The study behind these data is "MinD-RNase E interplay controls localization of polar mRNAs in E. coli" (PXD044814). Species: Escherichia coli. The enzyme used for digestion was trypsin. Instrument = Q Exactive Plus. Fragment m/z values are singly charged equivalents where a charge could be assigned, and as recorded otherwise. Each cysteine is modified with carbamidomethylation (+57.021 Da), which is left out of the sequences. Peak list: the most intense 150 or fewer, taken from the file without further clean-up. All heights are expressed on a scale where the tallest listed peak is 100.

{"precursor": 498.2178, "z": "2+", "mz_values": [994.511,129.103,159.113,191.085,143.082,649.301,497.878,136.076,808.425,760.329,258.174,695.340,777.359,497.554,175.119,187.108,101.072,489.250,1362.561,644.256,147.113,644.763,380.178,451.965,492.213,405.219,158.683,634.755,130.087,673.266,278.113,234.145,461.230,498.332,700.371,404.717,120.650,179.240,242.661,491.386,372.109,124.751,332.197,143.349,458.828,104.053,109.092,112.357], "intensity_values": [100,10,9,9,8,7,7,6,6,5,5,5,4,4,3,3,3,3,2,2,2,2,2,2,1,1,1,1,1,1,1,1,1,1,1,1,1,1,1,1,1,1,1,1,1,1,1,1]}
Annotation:
y1 +K	147.113
y3 +NA	332.197
y4 +E	461.230
y6 +GM	649.301
y7 +Q	777.359
y1-H2O	129.103
y1-NH3	130.087
y7-NH3	760.329
y7-H2O²⁺	380.178
a2	191.085
imm Q	101.072
imm M	104.053
Best candidate: SMQGMENAK, very likely
PTMs: none
Molecular formula: C38H66N12O15S2
Share of listed intensity explained: 20%
Bond coverage: 5 of 8
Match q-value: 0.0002
Source protein: tRNA uridine 5-carboxymethylaminomethyl modification enzyme MnmG (mnmG, Q8XAY0)
Protein positions: 327-335
Neutral mass: 994.421 Da
Order taken from the database: S1-M2, G4-M5, N7-A8